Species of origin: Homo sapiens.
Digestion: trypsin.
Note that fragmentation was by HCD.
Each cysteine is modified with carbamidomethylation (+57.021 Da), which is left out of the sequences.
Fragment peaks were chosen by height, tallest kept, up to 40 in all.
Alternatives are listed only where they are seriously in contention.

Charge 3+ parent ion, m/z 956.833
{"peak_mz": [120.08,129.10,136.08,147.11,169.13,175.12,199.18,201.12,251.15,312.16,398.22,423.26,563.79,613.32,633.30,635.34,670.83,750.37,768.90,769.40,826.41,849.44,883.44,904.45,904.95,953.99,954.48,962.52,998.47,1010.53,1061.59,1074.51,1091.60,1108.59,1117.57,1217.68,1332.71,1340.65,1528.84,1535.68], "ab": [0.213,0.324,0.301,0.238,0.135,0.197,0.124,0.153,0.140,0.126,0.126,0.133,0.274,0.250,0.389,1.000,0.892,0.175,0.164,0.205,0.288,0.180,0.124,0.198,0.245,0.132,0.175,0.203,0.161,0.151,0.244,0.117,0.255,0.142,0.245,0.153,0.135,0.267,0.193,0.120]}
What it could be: {"RDFVDHLDKVDPVDGVVLVDPDYLK": "99%"}
Mods: none
Cleavages seen: 15 of 24
Source protein: Beta-arrestin-2 (ARRB2, P32121)
Position in protein: 26-50
Taxon: Homo sapiens
Stretches of unproven order: R1-D5, H6-L7, P12-V13, G15-V16, P21-D22, Y23-L24
Annotation: 635.34 = y5, 670.83 = b11²⁺, 633.30 = b5, 129.10 = y1-H2O, 136.08 = imm. Y, 826.41 = b14²⁺, 563.79 = b9²⁺, 1340.65 = b11, 613.32 = b10²⁺, 904.95 = b16²⁺ M+1, 1117.57 = b20²⁺, 1061.59 = y9, 147.11 = y1, 120.08 = imm. F, 769.40 = b13²⁺ M+1, 962.52 = y8, 904.45 = b16²⁺, 1528.84 = y14, 849.44 = y7, 750.37 = y6, 768.90 = b13²⁺, 998.47 = b8, 1217.68 = y11, 1010.53 = b18²⁺, 251.15 = internal-HL, 1332.71 = y12, 423.26 = y3, 953.99 = b17²⁺, 312.16 = internal-VDP, 883.44 = b7